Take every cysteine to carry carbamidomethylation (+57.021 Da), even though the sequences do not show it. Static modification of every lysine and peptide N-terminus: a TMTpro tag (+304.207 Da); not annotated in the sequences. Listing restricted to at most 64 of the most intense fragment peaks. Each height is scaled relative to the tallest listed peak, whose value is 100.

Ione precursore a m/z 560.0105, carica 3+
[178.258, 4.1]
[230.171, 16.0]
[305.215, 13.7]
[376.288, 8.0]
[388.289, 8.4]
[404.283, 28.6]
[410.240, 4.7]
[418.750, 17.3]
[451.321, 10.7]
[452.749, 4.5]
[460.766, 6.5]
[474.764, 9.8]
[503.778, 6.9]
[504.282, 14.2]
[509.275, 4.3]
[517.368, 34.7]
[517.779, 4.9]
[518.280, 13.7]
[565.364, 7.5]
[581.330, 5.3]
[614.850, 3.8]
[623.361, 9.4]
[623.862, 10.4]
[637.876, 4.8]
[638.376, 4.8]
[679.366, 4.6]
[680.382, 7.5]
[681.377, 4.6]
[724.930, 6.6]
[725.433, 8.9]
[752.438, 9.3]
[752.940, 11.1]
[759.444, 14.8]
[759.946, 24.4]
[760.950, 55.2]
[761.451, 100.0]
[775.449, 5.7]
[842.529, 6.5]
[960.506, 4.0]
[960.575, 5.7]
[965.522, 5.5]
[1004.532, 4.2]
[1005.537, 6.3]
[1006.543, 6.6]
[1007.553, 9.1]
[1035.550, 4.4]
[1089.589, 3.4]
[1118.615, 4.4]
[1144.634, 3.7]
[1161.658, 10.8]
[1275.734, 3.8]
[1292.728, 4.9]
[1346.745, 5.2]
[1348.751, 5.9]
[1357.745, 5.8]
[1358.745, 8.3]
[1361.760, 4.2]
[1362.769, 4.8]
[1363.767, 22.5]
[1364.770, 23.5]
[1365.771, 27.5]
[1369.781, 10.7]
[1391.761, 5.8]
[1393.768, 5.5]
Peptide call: VIPLDRDNK (0.99)
PTMs: only the fixed ones
Mass error: +1.6 ppm
Share of listed intensity explained: 22%
Protein: DNA damage-binding protein 1 (Ddb1, Q3U1J4)
Location: 142-150
Residues the ladder does not order: P3-D5, R6-D7
Peak annotations:
517.37: b2
404.28: b1
418.75: y4^2
305.22: cleaved tag
1161.66: y7
451.32: y1
376.29: a1
565.36: y2
842.53: b5
581.33: y7^2
638.38: y8^2 iso1
637.88: y8^2
410.24: y4-NH3^2
1144.63: y7-NH3

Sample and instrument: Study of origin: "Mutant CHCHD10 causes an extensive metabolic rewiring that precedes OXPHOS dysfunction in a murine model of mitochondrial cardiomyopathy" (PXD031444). Organism: Mus musculus. Experimental condition: material: heart. Peptides were produced with trypsin as the protease. Fragmentation was carried out by HCD, with Orbitrap Fusion Lumos as the instrument.